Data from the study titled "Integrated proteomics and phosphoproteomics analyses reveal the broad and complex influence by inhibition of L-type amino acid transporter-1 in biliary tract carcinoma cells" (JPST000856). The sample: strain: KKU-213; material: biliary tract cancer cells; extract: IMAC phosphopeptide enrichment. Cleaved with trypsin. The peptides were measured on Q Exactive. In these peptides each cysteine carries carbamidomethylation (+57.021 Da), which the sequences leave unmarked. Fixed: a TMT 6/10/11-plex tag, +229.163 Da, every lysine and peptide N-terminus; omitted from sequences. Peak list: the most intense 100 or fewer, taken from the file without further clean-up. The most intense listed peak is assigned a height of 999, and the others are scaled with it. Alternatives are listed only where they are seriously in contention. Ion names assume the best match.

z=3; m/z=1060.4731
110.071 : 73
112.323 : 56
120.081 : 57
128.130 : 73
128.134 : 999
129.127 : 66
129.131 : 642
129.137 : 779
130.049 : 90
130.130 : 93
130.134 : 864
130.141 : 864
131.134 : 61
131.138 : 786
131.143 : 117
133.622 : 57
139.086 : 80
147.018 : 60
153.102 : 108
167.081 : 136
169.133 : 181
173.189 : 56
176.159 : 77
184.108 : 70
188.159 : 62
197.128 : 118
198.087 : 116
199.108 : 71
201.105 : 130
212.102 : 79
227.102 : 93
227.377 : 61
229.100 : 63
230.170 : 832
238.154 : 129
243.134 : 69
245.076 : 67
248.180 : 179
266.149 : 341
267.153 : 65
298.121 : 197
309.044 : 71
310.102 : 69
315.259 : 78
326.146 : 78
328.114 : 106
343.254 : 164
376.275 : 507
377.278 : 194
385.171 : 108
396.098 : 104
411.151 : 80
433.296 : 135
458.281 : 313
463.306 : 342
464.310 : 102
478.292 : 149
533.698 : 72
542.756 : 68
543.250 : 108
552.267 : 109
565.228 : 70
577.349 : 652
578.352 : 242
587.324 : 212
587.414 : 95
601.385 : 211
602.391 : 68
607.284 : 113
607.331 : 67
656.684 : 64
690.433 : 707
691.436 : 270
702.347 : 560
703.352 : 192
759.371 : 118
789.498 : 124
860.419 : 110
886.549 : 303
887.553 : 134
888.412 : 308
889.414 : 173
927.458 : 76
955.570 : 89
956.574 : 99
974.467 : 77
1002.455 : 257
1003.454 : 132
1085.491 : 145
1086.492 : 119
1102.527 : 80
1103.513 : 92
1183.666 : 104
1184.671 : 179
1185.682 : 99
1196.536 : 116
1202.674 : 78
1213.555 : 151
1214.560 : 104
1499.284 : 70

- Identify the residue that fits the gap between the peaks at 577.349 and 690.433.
  Difference 113.084, in line with leucine or isoleucine (L/I) (residue mass 113.084).

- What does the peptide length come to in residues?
  Number of residues: 23.

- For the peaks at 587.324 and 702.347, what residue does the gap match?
  gap=115.023; residue=aspartate (D); residue mass=115.027

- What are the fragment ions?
  y1 +K	376.28
y2 +S	463.31
y3 +N	577.35
y4 +L	690.43
y5 +V	789.50
y6 +P	886.55
b1 +I	343.25
b2 +D	458.28
b3 +E	587.32
b4 +D	702.35
b5 +G	759.37
b6 +E	888.41
b7 +N	1002.46
y7-H3PO4	955.57
y7-H3PO4(2+)	478.29
y9-H3PO4	1183.67
b8-H3PO4	1085.49
b9-H3PO4	1213.56
a1	315.26
a6	860.42
int. PV-CO	169.13
int. PV	197.13
int. EP-CO	199.11
int. PM-CO	201.11
int. EP	227.10
int. PM	229.10
int. IE	243.13
int. DE	245.08
int. PMS[Phospho]	396.10
tag ion	230.17
reporter	128.13
reporter	128.13
reporter	129.13
reporter	129.13
reporter	129.14
reporter	130.13
reporter	130.13
reporter	130.14
reporter	131.13
reporter	131.14
reporter	131.14
y1 13C	377.28
y2 13C	464.31
y3 13C	578.35
y4 13C	691.44
b4 13C	703.35
y6 13C	887.55
b6 13C	889.41
y7-H3PO4 13C	956.57
b7 13C	1003.45
b8-H3PO4 13C	1086.49
b9-H3PO4 13C	1214.56

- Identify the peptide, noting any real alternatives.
  #1 IDEDGENT[Phospho]QIEDTEPMS[Phospho]PVLNSK	highly likely

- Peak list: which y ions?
  y1, y2, y3, y4, y5 and y6.

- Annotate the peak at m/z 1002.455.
  m/z 1002.455, ion b7, the first 7 residues (IDEDGEN), charge 1+.

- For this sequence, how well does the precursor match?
  Calc. m/z 1060.4763, error -3.1 ppm.

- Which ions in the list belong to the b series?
  b1, b2, b3, b4, b5, b6 and b7.